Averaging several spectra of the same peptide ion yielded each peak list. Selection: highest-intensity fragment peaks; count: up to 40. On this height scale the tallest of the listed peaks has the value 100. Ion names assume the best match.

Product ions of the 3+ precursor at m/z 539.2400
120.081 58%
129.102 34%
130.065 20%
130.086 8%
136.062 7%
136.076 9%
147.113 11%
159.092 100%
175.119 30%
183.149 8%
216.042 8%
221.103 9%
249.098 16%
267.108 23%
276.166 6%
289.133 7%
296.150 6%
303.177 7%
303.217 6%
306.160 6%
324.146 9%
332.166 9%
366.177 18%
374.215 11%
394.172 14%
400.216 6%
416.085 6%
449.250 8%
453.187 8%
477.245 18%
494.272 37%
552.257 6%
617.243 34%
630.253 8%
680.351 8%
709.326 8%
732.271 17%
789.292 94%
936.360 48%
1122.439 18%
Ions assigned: y1 +R (175.119); y2 +Q (303.177); y3 +A (374.215); y4 +Y(+79.97) (617.243); y5 +D (732.271); y6 +G (789.292); y7 +F (936.360); y8 +W (1122.439); y9²⁺ +H (630.253); b4 (494.272); b5 +W (680.351); b4-NH3 (477.245); b5-NH3²⁺ (332.166); internal-EH-H2O (249.098); internal-EH (267.108); internal-HW-CO (296.150); internal-HW (324.146); internal-VEH (366.177); internal-GDY(+79.97) (416.085); internal-EHW (453.187); internal-VEHW (552.257); immonium F (120.081); immonium Y (136.076); immonium W (159.092); immonium Y(ph) (216.042)
Leading candidate: KVEHWFGDY(+79.97)AQR
Reliability: secure, 99%
PTMs: phosphorylation on Y9 | Chemical formula: C71H99N20O22P | Calculated monoisotopic mass: 1614.6980 Da | Intensity explained: 79% | Cleavages seen: 9 of 11 | Protein match: T-protein (tyrA, P07023) | Protein's organism: Escherichia coli

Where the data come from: Derived from Escherichia coli. For these spectra the fragmentation method was HCD.